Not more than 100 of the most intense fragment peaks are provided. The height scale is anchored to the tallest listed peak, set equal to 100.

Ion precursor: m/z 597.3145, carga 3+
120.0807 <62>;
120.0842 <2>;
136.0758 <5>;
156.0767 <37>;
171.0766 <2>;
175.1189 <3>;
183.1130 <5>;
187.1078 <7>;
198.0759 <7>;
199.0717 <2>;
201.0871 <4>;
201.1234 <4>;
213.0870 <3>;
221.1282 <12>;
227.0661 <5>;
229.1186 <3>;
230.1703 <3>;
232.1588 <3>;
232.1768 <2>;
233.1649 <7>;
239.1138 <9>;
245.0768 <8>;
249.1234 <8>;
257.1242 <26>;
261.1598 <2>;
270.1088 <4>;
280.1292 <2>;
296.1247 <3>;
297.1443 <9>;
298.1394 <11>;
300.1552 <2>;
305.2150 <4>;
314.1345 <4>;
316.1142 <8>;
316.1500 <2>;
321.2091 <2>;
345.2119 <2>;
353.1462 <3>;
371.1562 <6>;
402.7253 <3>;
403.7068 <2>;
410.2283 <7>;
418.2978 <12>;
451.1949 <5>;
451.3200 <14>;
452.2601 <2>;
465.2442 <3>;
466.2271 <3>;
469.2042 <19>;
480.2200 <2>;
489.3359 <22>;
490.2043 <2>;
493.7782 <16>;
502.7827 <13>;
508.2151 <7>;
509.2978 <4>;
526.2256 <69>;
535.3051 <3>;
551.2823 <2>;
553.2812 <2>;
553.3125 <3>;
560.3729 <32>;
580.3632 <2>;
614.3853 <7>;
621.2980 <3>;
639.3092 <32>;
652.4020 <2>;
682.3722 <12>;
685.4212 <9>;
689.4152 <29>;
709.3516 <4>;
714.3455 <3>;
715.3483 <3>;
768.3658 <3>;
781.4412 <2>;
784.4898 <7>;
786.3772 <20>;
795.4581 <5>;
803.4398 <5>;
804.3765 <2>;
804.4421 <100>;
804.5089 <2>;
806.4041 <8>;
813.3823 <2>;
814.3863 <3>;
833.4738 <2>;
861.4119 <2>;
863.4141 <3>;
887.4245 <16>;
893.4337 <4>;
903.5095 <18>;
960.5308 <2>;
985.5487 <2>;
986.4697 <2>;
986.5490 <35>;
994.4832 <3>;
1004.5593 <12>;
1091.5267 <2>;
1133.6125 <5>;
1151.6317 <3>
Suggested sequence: [+304.2071]-LAAEDVTFIGPDTH
Confidence: 0.99
PTMs: a TMTpro tag on the N-terminus
Formula: C74[13C]7H125N17[15N]2O26
Monoisotopic mass: 1788.9219 Da
Precursor error: -0.1 ppm
Bond coverage: 12 of 13
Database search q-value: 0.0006
Protein match: Propionyl-CoA carboxylase alpha chain, mitochondrial (Pcca, Q91ZA3)
Protein positions: 152-165
Protein's organism: Mus musculus
Neutral mass: 1788.922 Da
Order not shown by the fragments: P11-D12
Ions assigned:
156.08  y1
257.12  y2
469.20  y4
526.23  y5
639.31  y6
786.38  y7
887.42  y8
418.30  b1
489.34  b2
560.37  b3
689.42  b4
804.44  b5
903.51  b6
1004.56  b7
1151.63  b8
239.11  y2-H2O
451.19  y4-H2O
508.22  y5-H2O
621.30  y6-H2O
768.37  y7-H2O
986.55  b7-H2O
1133.61  b8-H2O
183.11  internal VT-H2O
201.09  internal AE
201.12  internal VT
213.09  internal PD
221.13  internal TF-CO
227.07  internal ED-H2O
233.16  internal FI-CO
245.08  internal ED
249.12  internal TF
261.16  internal FI
270.11  internal GPD
296.12  internal PDT-H2O
298.14  internal DVT-H2O
314.13  internal PDT
316.11  internal AED
316.15  internal DVT
371.16  internal GPDT
120.08  immonium F
305.22  tag ion

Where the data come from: Species of origin: Mus musculus. Streptavidin bead enrichment of biotinylated proteins, on-bead trypsin digestion, TMTpro labelling, pooling, high-pH reversed-phase fractionation (6 or 12 fractions); nanoLC on Accucore C18 with FAIMS on Orbitrap Exploris 480 or Ascend, HCD MS2. Sample details: extract: streptavidin-enriched biotinylated proteins; fraction: fraction 4. Proteins were subjected to digestion with trypsin. Acquired with HCD fragmentation.